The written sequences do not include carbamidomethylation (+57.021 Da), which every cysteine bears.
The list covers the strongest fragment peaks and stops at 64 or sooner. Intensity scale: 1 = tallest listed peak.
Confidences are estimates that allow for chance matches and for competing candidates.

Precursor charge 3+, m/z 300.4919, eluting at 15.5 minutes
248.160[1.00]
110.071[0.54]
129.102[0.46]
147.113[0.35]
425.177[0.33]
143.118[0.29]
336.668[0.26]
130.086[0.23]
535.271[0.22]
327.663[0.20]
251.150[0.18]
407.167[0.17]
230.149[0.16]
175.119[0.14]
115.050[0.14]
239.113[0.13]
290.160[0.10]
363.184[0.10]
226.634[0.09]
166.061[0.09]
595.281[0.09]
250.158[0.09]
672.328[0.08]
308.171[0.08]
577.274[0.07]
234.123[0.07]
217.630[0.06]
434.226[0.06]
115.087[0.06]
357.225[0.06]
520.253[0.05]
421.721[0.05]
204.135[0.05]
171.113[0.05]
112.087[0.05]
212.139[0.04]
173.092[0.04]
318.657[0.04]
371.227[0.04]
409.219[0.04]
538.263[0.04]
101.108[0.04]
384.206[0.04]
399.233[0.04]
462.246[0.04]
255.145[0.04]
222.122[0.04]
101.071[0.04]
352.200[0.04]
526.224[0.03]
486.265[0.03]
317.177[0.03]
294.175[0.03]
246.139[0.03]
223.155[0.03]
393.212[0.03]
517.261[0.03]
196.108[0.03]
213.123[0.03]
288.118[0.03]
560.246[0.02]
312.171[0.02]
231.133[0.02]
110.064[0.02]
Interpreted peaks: y1 at 147.113, y2 at 248.160, y3 at 363.184, y4 at 434.226, y5 at 535.271, y6 at 672.328, y6 2+ at 336.668, y7 2+ at 393.212, y8 2+ at 421.721, b2 at 115.050, y1-H2O at 129.102, y1-NH3 at 130.086, y2-H2O at 230.149, y2-NH3 at 231.133, y3-H2O 2+ at 173.092, y5-H2O at 517.261, y6-H2O 2+ at 327.663, y7-H2O 2+ at 384.206, internal GI-CO at 143.118, internal GI at 171.113, internal IH-CO at 223.155, internal HT at 239.113, internal IH at 251.150, internal TAD at 288.118, internal GIH at 308.171, internal IHT at 352.200, internal GIHT at 409.219, internal HTAD at 425.177, immonium K at 101.108, immonium H at 110.071
Best candidate: GGIHTADTK, high, 99%
Formula: C37H62N12O14 | Mass error: +3.4 ppm | Share of listed intensity explained: 74% | Taxon: Homo sapiens | Observed mass: 898.454 Da

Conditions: This sample is of Homo sapiens origin. Sample conditions: material: cell line; strain: 59M. Digestion of the proteins employed trypsin. Fragmentation type: HCD.